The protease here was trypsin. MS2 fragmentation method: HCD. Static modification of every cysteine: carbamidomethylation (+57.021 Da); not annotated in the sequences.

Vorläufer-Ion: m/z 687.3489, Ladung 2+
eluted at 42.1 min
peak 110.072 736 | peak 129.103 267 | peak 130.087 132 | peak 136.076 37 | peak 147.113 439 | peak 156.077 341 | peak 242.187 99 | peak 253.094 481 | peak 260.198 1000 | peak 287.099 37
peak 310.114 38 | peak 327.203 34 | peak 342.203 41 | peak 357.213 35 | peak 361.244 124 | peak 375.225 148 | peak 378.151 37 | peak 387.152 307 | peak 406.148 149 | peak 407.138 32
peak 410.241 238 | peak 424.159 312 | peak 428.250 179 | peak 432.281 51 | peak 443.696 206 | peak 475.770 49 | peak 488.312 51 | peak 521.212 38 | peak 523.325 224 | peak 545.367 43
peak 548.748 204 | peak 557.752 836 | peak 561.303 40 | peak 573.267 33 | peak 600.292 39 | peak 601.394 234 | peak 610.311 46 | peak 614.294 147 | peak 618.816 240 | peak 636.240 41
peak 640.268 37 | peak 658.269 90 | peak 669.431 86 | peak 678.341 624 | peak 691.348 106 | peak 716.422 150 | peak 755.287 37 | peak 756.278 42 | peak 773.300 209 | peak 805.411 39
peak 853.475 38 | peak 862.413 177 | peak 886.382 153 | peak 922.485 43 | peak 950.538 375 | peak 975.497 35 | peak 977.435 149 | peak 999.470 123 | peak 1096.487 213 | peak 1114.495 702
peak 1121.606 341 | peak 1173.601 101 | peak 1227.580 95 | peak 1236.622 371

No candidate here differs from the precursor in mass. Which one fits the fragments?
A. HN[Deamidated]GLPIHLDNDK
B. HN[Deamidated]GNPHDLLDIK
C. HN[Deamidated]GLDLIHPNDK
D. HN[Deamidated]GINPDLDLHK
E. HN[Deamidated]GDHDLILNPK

Answer: B
The matched b and y ions number 9 for A, 27 for B, 9 for C, 11 for D and 9 for E.

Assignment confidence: very high
Identified fragments: 147.11: y_1, 260.20: y_2, 375.23: y_3, 488.31: y_4, 601.39: y_5, 716.42: y_6, 853.48: y_7, 950.54: y_8, 475.77: y_8²⁺, 1121.61: y_10, 561.30: y_10²⁺, 1236.62: y_11, 618.82: y_11²⁺, 253.09: b_2, 310.11: b_3, 424.16: b_4, 521.21: b_5, 658.27: b_6, 773.30: b_7, 387.15: b_7²⁺, 886.38: b_8, 443.70: b_8²⁺, 999.47: b_9, 1114.50: b_10, 557.75: b_10²⁺, 1227.58: b_11, 614.29: b_11²⁺, 129.10: y_1-H2O, 130.09: y_1-NH3, 242.19: y_2-H2O, 357.21: y_3-H2O, 406.15: b_4-H2O, 755.29: b_7-H2O, 756.28: b_7-NH3, 378.15: b_7-H2O²⁺, 1096.49: b_10-H2O, 548.75: b_10-H2O²⁺, 678.34: precursor-H2O²⁺, 287.10: internal-N[Deamidated]GN, 342.20: internal-DLL, 691.35: internal-PHDLLD, 110.07: H immonium